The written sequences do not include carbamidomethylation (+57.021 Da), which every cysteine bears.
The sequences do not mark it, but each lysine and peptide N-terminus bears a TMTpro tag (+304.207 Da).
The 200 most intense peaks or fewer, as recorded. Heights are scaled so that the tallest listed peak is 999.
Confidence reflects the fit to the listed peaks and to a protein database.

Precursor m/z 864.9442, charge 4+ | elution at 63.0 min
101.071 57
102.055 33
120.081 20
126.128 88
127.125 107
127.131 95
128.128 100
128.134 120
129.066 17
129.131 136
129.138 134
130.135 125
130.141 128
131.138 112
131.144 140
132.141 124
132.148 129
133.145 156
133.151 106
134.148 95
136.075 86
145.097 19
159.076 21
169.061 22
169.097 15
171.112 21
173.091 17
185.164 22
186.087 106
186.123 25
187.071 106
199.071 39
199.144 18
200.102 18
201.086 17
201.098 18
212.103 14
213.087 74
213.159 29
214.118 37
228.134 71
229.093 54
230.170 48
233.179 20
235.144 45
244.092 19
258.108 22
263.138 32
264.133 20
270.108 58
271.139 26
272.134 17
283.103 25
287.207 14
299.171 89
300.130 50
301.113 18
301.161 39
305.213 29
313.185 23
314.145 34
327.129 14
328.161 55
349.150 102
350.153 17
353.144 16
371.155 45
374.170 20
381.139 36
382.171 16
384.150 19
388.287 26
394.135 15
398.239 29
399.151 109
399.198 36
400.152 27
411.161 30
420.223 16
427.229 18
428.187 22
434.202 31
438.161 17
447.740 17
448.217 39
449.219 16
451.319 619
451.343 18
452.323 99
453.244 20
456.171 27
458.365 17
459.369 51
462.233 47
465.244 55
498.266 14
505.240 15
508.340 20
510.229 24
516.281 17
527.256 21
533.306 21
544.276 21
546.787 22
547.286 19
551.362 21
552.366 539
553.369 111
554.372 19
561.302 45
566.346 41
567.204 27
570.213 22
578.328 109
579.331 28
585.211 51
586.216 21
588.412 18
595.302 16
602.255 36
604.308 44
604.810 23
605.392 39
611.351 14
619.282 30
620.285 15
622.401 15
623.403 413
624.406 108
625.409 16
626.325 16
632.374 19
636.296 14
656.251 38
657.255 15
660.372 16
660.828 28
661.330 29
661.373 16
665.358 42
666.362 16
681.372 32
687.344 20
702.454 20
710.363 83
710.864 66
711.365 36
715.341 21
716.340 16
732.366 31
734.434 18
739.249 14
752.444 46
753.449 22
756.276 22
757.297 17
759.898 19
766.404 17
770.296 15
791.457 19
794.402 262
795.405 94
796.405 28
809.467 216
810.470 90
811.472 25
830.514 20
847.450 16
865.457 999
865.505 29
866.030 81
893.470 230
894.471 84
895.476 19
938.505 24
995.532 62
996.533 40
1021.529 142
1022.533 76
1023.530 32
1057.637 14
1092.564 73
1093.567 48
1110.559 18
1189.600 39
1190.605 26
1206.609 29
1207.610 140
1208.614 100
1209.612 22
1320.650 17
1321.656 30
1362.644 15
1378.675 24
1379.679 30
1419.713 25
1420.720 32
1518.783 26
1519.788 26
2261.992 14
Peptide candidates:
* CISEVQANNVVLGQYVGNPDGEGEATK, probability 0.99
Formula: C135[13C]14H240N36[15N]4O51S
Backbone bonds with an ion: 22 of 26
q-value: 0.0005
Protein match: Glucose-6-phosphate 1-dehydrogenase (G6PD, P11413)
Position in protein: 294-320
Order not fixed by the main ion series: L12-V16
Peaks accounted for:
- 101.071: immonium Q
- 102.055: immonium E
- 126.128: tag reporter
- 127.125: tag reporter
- 127.131: tag reporter
- 128.128: tag reporter
- 128.134: tag reporter
- 129.131: tag reporter
- 129.138: tag reporter
- 130.135: tag reporter
- 130.141: tag reporter
- 131.138: tag reporter
- 131.144: tag reporter
- 132.141: tag reporter
- 132.148: tag reporter
- 133.145: tag reporter
- 133.151: tag reporter
- 134.148: tag reporter
- 136.075: immonium Y
- 145.097: internal-AT-CO
- 159.076: internal-GE-CO
- 169.061: internal-GE-H2O
- 171.112: internal-LG
- 173.091: internal-AT
- 185.164: internal-VL-CO
- 186.087: internal-AN
- 186.123: internal-NV-CO
- 187.071: internal-GE
- 199.144: internal-VV
- 200.102: internal-QA
- 201.086: internal-EA
- 201.098: internal-NN-CO
- 212.103: internal-NP
- 213.087: internal-PD
- 213.159: internal-VL
- 214.118: internal-NV
- 228.134: internal-VQ
- 229.093: internal-NN
- 235.144: internal-YV-CO
- 244.092: internal-GEG
- 258.108: internal-GEA
- 263.138: internal-YV
- 270.108: internal-PDG
- 271.139: internal-VGN
- 299.171: internal-VQA
- 300.130: internal-ANN
- 305.213: intact tag
- 313.185: internal-NVV
- 314.145: internal-QAN
- 327.129: internal-NPD
- 328.161: internal-NNV
- 349.150: internal-GQY
- 350.153: internal-GQY M+1
- 384.150: internal-GNPD
- 398.239: internal-VLGQ
- 399.151: internal-PDGE
- 399.198: internal-ANNV
- 400.152: internal-PDGE M+1
- 427.229: internal-NNVV
- 428.187: internal-QANN
- 434.202: internal-YVGN
- 448.217: internal-GQYV
- 449.219: internal-GQYV M+1
- 451.319: y_1
- 452.323: y_1 M+1
- 456.171: internal-PDGEG
- 462.233: internal-LGQY
- 465.244: b_1
- 498.266: y_7++
- 552.366: y_2
- 553.369: y_2 M+1
- 554.372: y_2 M+2
- 578.328: b_2
- 579.331: b_2 M+1
- 585.211: internal-PDGEGE
- 586.216: internal-PDGEGE M+1
- 595.302: y_9-H2O++
- 604.308: y_9++
- 604.810: y_9++ M+1
- 605.392: y_3-H2O
- 623.403: y_3
- 624.406: y_3 M+1
- 625.409: y_3 M+2
- 661.330: y_10++
- 665.358: b_3
- 666.362: b_3 M+1
- 734.434: y_4-H2O
- 752.444: y_4
- 753.449: y_4 M+1
- 766.404: a_4
- 791.457: y_5-H2O
- 794.402: b_4
- 795.405: b_4 M+1
- 796.405: b_4 M+2
- 809.467: y_5
- 810.470: y_5 M+1
- 811.472: y_5 M+2
- 893.470: b_5
- 894.471: b_5 M+1
- 895.476: b_5 M+2
- 938.505: y_6
- 995.532: y_7
- 996.533: y_7 M+1
- 1021.529: b_6
- 1022.533: b_6 M+1
- 1023.530: b_6 M+2
- 1092.564: b_7
- 1093.567: b_7 M+1
- 1110.559: y_8
- 1206.609: b_8
- 1207.610: y_9
- 1208.614: y_9 M+1
- 1209.612: y_9 M+2
- 1320.650: b_9
- 1321.656: y_10
- 1378.675: y_11
- 1379.679: y_11 M+1
- 1419.713: b_10
- 1420.720: b_10 M+1
- 1518.783: b_11
- 1519.788: b_11 M+1

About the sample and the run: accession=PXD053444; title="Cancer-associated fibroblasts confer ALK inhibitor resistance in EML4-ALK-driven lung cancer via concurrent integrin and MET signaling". The sample originates from Homo sapiens. The sample: run type: fraction series; extract: whole proteome (no phospho-enrichment); tmt channels: vehicle (DMSO) or ALK inhibitor (AL1), monoculture or coculture with fibroblasts, 4 replicates each; fraction: 11. Digestion protease: trypsin. The measurements used Q Exactive as the mass spectrometer and HCD for fragmentation.